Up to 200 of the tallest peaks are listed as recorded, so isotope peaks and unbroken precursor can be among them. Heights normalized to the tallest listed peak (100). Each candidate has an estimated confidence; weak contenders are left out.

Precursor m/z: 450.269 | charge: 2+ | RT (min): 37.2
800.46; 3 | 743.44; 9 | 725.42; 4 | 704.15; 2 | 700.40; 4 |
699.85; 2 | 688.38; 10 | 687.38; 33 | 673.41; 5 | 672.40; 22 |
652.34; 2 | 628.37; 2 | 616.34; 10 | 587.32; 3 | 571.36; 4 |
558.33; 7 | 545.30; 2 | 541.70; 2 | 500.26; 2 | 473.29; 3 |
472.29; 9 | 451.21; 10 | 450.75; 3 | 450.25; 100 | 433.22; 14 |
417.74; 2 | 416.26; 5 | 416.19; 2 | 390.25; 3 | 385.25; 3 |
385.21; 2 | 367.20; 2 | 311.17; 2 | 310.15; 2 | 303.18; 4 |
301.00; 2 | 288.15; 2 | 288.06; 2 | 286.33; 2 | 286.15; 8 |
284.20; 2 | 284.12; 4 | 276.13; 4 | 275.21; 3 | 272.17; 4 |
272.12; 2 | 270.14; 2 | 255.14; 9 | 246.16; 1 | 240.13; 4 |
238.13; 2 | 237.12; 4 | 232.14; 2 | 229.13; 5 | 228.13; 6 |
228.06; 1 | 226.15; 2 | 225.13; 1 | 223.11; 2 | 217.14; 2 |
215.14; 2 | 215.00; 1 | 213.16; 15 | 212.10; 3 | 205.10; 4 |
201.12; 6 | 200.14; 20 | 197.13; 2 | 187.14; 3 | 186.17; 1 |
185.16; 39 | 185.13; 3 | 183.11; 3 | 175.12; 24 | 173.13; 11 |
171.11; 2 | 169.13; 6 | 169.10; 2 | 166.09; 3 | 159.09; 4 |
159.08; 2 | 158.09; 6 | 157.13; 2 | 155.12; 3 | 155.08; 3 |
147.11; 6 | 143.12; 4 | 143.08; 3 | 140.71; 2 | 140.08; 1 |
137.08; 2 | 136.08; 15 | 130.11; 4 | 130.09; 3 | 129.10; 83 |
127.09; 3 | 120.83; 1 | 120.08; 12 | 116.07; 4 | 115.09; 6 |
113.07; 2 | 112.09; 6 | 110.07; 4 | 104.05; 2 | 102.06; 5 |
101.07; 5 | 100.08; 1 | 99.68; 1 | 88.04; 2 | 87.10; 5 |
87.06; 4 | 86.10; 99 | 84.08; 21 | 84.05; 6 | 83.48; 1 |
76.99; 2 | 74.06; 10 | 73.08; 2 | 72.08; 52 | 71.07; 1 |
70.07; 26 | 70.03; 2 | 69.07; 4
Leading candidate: VLAAELAGR, 0.99
Modified residues: none; Elemental formula: C39H70N12O12; Monoisotopic mass: 898.5236 Da; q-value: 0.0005
Ion assignments: 86.10 is Imm-L/I; 72.08 is Imm-V; 185.16 is a2; 687.38 is y7; 175.12 is y1; 213.16 is b2; 688.38 is y7 13C; 616.34 is y6; 286.15 is y3-NH3; 158.09 is y1-NH3; 84.05 is Imm-E-H2O; 112.09 is Imm-R-NH3; 87.10 is Imm-L/I 13C; 416.26 is y4; 102.06 is Imm-E; 725.42 is b8; 303.18 is y3; 800.46 is y8; 232.14 is y2; 545.30 is y5; 272.12 is int. AAE; 284.20 is b3; 73.08 is Imm-V 13C; 385.21 is int. LAAE; 186.17 is a2 13C

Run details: The digestion used trypsin. Peptides were fragmented with HCD and the spectra were recorded on Q Exactive.